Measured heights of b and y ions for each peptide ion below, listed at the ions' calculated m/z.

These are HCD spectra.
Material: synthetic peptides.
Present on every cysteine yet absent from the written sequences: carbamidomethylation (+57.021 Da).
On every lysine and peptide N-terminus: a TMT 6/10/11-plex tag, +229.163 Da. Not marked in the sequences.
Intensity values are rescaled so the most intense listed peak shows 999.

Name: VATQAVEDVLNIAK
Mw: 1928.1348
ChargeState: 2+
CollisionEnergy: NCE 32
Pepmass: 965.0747
mz: [329.239, 376.276, 400.276, 447.313, 501.323, 560.397, 629.382, 674.440, 700.419, 787.524, 799.488, 886.592, 928.530, 1001.619, 1043.557, 1130.662, 1142.625, 1229.730, 1255.710, 1300.767, 1369.752, 1428.826, 1482.837, 1529.874, 1553.874, 1600.911]
ab: [919, 949, 659, 999, 480, 360, 679, 609, 869, 539, 659, 729, 410, 400, 939, 579, 470, 400, 350, 430, 350, 190, 290, 270, 240, 440]
label: ["b1", "y1", "b2", "y2", "b3", "y3", "b4", "y4", "b5", "y5", "b6", "y6", "b7", "y7", "b8", "y8", "b9", "y9", "b10", "y10", "b11", "y11", "b12", "y12", "b13", "y13"]

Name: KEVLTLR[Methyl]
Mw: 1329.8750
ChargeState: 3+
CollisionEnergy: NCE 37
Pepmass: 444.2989
mz: [189.135, 294.218, 302.219, 358.739, 403.266, 408.273, 464.815, 515.339, 516.350, 571.881, 615.419, 716.471, 744.461, 815.539, 928.623, 1029.671]
ab: [999, 120, 60, 539, 100, 460, 539, 599, 230, 130, 130, 10, 110, 10, 10, 10]
label: ["y1", "b1²⁺", "y2", "b2²⁺", "y3", "b3²⁺", "b4²⁺", "b5²⁺", "y4", "b6²⁺", "y5", "b2", "y6", "b3", "b4", "b5"]

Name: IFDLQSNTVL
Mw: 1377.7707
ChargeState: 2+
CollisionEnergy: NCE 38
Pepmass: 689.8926
mz: [132.102, 231.170, 343.254, 490.323, 605.350, 718.434, 846.492, 933.524, 1047.567, 1148.615]
ab: [20, 80, 120, 100, 999, 649, 679, 250, 120, 50]
label: ["y1", "y2", "b1", "b2", "b3", "b4", "b5", "b6", "b7", "b8"]

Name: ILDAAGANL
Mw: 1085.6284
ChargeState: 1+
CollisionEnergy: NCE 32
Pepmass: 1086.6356
mz: [246.145, 343.254, 456.338, 571.365, 642.402, 713.440, 770.461, 841.498, 955.541]
ab: [20, 410, 250, 999, 450, 380, 290, 240, 140]
label: ["y2", "b1", "b2", "b3", "b4", "b5", "b6", "b7", "b8"]

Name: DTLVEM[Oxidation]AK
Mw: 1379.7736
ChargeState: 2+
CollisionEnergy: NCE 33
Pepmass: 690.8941
mz: [345.197, 376.276, 446.245, 447.313, 559.329, 594.348, 658.397, 723.391, 787.440]
ab: [353, 353, 235, 176, 353, 59, 999, 118, 235]
label: ["b1", "y1", "b2", "y2", "b3", "y3", "b4", "y4", "b5"]

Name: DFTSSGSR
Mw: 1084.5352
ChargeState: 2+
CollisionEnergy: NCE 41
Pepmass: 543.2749
mz: [175.119, 345.197, 492.266, 493.237, 593.313, 594.284, 680.345, 741.353, 767.377, 824.399, 911.431]
ab: [999, 460, 250, 130, 290, 80, 230, 609, 110, 170, 130]
label: ["y1", "b1", "b2", "y5", "b3", "y6", "b4", "y7", "b5", "b6", "b7"]

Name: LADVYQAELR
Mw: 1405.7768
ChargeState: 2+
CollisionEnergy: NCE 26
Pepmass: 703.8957
mz: [175.119, 288.203, 343.254, 414.291, 529.318, 628.387, 779.405, 791.450, 878.473, 919.509, 990.546, 993.500, 1064.537, 1119.588, 1232.672]
ab: [420, 999, 330, 170, 799, 210, 80, 180, 789, 180, 160, 220, 410, 829, 230]
label: ["y1", "y2", "b1", "b2", "b3", "b4", "y6", "b5", "y7", "b6", "b7", "y8", "y9", "b8", "b9"]

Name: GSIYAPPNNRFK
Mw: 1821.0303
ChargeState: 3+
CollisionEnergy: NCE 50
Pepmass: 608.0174
mz: [287.192, 374.224, 376.276, 487.308, 502.796, 523.344, 551.322, 650.371, 679.445, 721.408, 1004.584, 1101.637, 1172.674, 1335.737]
ab: [420, 999, 380, 969, 10, 220, 30, 669, 10, 200, 50, 70, 20, 10]
label: ["b1", "b2", "y1", "b3", "y6²⁺", "y2", "y7²⁺", "b4", "y3", "b5", "y6", "y7", "y8", "y9"]

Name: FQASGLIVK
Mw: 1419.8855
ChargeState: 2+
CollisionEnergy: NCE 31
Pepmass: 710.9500
mz: [376.276, 377.239, 475.344, 505.297, 576.334, 588.428, 663.366, 720.388, 758.534, 833.472, 845.566, 916.603, 946.556, 1044.661, 1045.624]
ab: [999, 589, 440, 440, 400, 280, 230, 220, 230, 420, 559, 390, 519, 519, 460]
label: ["y1", "b1", "y2", "b2", "b3", "y3", "b4", "b5", "y5", "b6", "y6", "y7", "b7", "y8", "b8"]

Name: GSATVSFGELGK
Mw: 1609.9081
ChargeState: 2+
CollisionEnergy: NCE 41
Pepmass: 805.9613
mz: [287.192, 374.224, 376.276, 433.297, 445.261, 546.308, 546.381, 645.377, 675.424, 732.409, 879.514, 936.499, 966.546, 1065.541, 1166.662, 1178.625, 1235.647, 1237.699, 1324.731]
ab: [270, 480, 310, 609, 579, 999, 310, 500, 90, 639, 290, 220, 340, 350, 50, 60, 30, 20, 20]
label: ["b1", "b2", "y1", "y2", "b3", "b4", "y3", "b5", "y4", "b6", "y6", "b8", "y7", "b9", "y9", "b10", "b11", "y10", "y11"]

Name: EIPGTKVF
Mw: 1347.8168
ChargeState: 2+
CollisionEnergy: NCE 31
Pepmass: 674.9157
mz: [359.213, 439.271, 472.297, 495.813, 542.842, 569.350, 592.376, 622.413, 626.371, 727.419, 780.482, 877.534, 990.619]
ab: [589, 30, 659, 10, 180, 20, 260, 40, 20, 40, 60, 999, 170]
label: ["b1", "y6²⁺", "b2", "y7²⁺", "b6²⁺", "b3", "b7²⁺", "y3", "b4", "b5", "y5", "y6", "y7"]